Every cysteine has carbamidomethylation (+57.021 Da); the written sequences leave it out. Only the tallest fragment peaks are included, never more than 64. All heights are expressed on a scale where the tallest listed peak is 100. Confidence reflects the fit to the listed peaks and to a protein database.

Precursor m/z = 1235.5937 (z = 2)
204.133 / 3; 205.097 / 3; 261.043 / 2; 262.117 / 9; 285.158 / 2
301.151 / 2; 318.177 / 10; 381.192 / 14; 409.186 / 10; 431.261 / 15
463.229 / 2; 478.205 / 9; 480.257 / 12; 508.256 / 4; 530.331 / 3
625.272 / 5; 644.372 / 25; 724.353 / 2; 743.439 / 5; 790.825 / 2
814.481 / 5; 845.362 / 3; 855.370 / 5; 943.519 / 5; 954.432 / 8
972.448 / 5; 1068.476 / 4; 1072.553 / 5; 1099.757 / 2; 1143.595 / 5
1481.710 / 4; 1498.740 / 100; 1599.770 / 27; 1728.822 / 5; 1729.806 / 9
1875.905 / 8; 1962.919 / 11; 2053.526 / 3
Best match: GFGFVSFETPEEAEEAVNVLNGK (99%)
Modified residues: none | Chemical formula: C111H164N26O38 | Theoretical neutral mass: 2469.1700 Da | Explained intensity: 86% | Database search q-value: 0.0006 | Measured neutral mass: 2469.173 Da
Assigned peaks:
y2	204.133
b2	205.097
b3	262.117
y3-NH3	301.151
y3	318.177
a4	381.192
b4	409.186
y4	431.261
a5	480.257
b5	508.256
y5	530.331
y6	644.372
b7-H2O	724.353
y7	743.439
y8	814.481
y9	943.519
b9-H2O	954.432
b9	972.448
y10	1072.553
y11	1143.595
y14-NH3	1481.710
y14	1498.740
y15	1599.770
y16	1728.822
y17	1875.905
y18	1962.919

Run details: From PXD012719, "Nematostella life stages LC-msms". Species sampled: Nematostella vectensis. Proteolysis was carried out with trypsin. Measured on Q Exactive. Fragments with a clear isotope pattern were recalculated as singly charged ions.